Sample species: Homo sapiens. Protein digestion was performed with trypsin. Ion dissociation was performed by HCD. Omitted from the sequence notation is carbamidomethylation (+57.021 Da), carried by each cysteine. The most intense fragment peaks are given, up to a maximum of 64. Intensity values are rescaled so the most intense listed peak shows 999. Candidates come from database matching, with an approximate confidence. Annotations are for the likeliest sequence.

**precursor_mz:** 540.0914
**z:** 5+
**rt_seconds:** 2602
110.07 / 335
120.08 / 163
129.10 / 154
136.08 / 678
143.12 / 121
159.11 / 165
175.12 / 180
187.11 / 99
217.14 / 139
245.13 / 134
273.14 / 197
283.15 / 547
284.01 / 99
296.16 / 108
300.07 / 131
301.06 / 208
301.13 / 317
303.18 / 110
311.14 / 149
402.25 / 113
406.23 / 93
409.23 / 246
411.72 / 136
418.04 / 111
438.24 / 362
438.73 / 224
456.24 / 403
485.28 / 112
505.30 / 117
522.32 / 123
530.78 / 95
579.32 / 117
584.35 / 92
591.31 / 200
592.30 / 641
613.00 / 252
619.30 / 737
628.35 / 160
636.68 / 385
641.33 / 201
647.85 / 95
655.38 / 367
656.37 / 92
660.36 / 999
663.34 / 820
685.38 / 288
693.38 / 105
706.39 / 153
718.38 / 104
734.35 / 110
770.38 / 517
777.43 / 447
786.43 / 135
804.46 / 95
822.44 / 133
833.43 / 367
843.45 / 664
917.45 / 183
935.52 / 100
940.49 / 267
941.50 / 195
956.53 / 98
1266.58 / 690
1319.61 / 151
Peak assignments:
175.12 y1 +R
409.23 y3 +PH
522.32 y4 +L
685.38 y5 +Y
822.44 y6 +H
411.72 y6++
935.52 y7 +L
613.00 y14+++
636.68 y15+++ +A
660.36 y16+++ +A
693.38 y17+++ +V
456.24 b4
619.30 b5 +Y
718.38 b6 +V
591.31 a5
110.07 imm H
120.08 imm F
136.08 imm Y
Likeliest peptide: NRGQYVAAGFERFHKLHYLPHR
Chance of being right: 99%
PTMs: none; Chemical formula: C124H182N40O29; Theoretical neutral mass: 2695.3996 Da; Precursor mass error: +7.8 ppm; Share of listed intensity explained: 35%; Bond coverage: 11 of 21; Source protein: Doublecortin domain-containing protein 2B (DCDC2B, A2VCK2); Position in protein: 73-94; Organism: Homo sapiens; Neutral mass: 2695.421 Da; Residues the ladder does not order: N1-Q4, G9-K15, P20-H21